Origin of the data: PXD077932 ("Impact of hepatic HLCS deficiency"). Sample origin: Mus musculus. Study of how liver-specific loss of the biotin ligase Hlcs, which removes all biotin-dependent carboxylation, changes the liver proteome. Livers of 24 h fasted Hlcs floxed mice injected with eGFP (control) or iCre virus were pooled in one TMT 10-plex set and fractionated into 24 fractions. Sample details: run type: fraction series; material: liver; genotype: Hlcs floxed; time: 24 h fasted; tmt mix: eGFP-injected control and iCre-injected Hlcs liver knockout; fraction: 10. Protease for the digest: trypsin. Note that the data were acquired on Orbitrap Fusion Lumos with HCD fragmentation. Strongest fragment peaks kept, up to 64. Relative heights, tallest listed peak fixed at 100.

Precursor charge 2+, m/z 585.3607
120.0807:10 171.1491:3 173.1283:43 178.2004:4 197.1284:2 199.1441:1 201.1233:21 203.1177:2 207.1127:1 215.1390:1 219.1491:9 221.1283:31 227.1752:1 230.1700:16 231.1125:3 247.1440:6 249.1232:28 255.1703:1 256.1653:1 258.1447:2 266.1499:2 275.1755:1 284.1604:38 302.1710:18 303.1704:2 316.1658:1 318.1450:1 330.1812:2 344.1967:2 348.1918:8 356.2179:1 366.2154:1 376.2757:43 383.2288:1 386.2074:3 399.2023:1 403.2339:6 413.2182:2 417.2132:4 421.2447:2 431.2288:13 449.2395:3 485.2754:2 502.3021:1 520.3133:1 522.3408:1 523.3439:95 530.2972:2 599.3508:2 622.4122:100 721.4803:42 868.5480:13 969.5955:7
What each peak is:
m/z 376.28: y1 +K[TMT6plex]
m/z 523.34: y2 +F
m/z 622.41: y3 +V
m/z 721.48: y4 +V
m/z 868.55: y5 +F
m/z 969.60: y6 +T
m/z 201.12: b2 +SI
m/z 302.17: b3 +T
m/z 449.24: b4 +F
m/z 284.16: b3-18
m/z 431.23: b4-18
m/z 530.30: b5-18
m/z 173.13: a2
m/z 421.24: a4
m/z 171.15: int. VV-28
m/z 197.13: int. IT-18
m/z 199.14: int. VV
m/z 215.14: int. IT
m/z 219.15: int. FV-28
m/z 221.13: int. TF-28
m/z 231.11: int. TF-18
m/z 247.14: int. FV
m/z 249.12: int. TF
m/z 330.18: int. TFV-18
m/z 348.19: int. TFV
m/z 120.08: Imm-F
m/z 230.17: whole tag
Ranking:
#1 SITFVVFK[TMT6plex] (very strong, 99%)
Mods: a TMT 6/10/11-plex tag on K8 | Chemical formula: C55[13C]4H93N10[15N]O13 | Error: +0.8 ppm | Intensity explained: 92% | Protein: Carnitine O-palmitoyltransferase 1, liver isoform (Cpt1a, P97742) | Position in protein: 456-463 | Organism: Mus musculus | Observed mass: 1168.707 Da | Order not fixed by the main ion series: S1-I2